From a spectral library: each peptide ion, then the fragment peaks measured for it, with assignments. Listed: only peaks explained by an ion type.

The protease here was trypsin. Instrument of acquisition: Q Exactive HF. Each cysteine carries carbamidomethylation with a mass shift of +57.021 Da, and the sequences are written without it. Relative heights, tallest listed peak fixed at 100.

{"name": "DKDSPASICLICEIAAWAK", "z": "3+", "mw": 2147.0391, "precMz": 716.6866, "ions": [[159.091, 26, "Imm-W"], [201.123, 18, "y2-17"], [218.149, 35, "y2"], [226.118, 19, "b2-18"], [244.129, 14, "b2"], [274.122, 30, "internal IC"], [290.080, 22, "internal CE"], [387.205, 12, "y3-17"], [403.165, 15, "internal ICE"], [404.229, 40, "y3"], [428.178, 6, "b4-18"], [474.198, 9, "internal CEIA"], [474.733, 13, "y8^2"], [475.265, 30, "y4"], [487.715, 5, "b9^2"], [546.304, 43, "y5"], [614.277, 17, "b6"], [659.385, 28, "y6"], [683.297, 19, "b7-18"], [701.312, 25, "b7"], [788.430, 35, "y7"], [796.380, 7, "b8-18"], [814.393, 30, "b8"], [948.460, 100, "y8"], [974.422, 24, "b9"], [1061.544, 29, "y9"], [1087.501, 30, "b10"], [1174.620, 6, "y10"], [1200.587, 6, "b11"]]}
Probability: 0.99

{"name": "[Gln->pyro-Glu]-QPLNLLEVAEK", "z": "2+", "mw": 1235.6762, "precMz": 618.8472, "ions": [[86.097, 100, "Imm-L/I"], [102.055, 9, "Imm-E"], [129.102, 16, "y1-18"], [147.112, 21, "y1"], [181.097, 14, "a2"], [200.139, 11, "internal LN-28"], [209.092, 14, "b2"], [228.134, 19, "internal LN"], [243.133, 6, "internal LE"], [258.145, 9, "y2-18"], [276.154, 11, "y2"], [294.180, 6, "a3"], [300.155, 2, "internal EVA"], [341.218, 2, "internal LNL"], [342.202, 4, "internal LEV"], [347.192, 18, "y3"], [408.224, 7, "a4"], [413.237, 1, "internal LEVA"], [436.218, 16, "b4"], [446.260, 15, "y4"], [470.260, 2, "internal NLLE"], [521.308, 1, "a5"], [549.302, 24, "b5"], [557.292, 6, "y5-18"], [575.303, 15, "y5"], [688.386, 24, "y6"], [801.473, 10, "y7"], [915.508, 5, "y8"], [1011.570, 4, "y9-17"]]}
Probability: 0.99

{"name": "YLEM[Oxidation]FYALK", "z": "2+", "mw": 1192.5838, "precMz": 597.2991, "ions": [[84.081, 15, "Imm-K-17"], [86.097, 100, "Imm-L/I"], [102.055, 7, "Imm-E"], [120.081, 38, "Imm-F"], [129.102, 21, "y1-18"], [136.076, 68, "Imm-Y"], [147.113, 15, "y1"], [249.159, 33, "a2"], [260.196, 4, "y2"], [277.154, 4, "b2"], [311.138, 1, "internal FY"], [331.233, 4, "y3"], [382.175, 2, "internal FYA"], [494.298, 3, "y4"], [641.365, 2, "y5"], [724.399, 1, "y6-64"], [788.401, 2, "y6"], [853.443, 7, "y7-64"], [917.442, 5, "y7"]]}
Probability: 0.99